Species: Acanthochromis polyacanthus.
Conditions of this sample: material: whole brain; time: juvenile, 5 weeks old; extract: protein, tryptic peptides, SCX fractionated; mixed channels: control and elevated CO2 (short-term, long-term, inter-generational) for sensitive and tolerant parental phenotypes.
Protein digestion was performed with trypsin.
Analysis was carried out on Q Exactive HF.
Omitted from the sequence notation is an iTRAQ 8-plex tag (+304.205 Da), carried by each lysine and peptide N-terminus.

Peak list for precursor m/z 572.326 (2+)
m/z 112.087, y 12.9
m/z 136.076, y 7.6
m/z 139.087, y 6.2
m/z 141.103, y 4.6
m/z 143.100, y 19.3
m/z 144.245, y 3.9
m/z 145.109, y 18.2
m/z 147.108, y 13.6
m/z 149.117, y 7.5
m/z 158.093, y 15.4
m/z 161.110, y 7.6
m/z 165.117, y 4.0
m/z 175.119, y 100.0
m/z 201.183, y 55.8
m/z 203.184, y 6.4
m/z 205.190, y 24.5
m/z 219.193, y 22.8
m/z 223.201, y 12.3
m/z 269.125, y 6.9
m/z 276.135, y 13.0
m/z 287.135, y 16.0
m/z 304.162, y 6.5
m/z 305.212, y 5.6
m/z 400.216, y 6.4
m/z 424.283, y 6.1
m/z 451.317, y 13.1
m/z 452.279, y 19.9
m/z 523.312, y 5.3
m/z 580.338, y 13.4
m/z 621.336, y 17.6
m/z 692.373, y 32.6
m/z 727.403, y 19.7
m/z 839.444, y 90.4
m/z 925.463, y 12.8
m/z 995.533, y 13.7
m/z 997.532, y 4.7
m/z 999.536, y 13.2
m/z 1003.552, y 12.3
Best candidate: FAGFIER
Confidence in the match: very high
Other possibilities: none
Formula: C47[13C]7H82N13[15N]O13 | Matched intensity: 43% | Measured neutral mass: 1142.637 Da | Order taken from the database: none
Annotation: 112.087 R-NH3 immonium; 158.093 y1-NH3; 175.119 y1; 276.135 AGF internal; 287.135 y2-NH3; 304.162 y2; 305.212 cleaved tag; 400.216 y3-NH3; 424.283 a1; 452.279 b1; 523.312 b2; 580.338 b3; 621.336 y5; 692.373 y6; 727.403 b4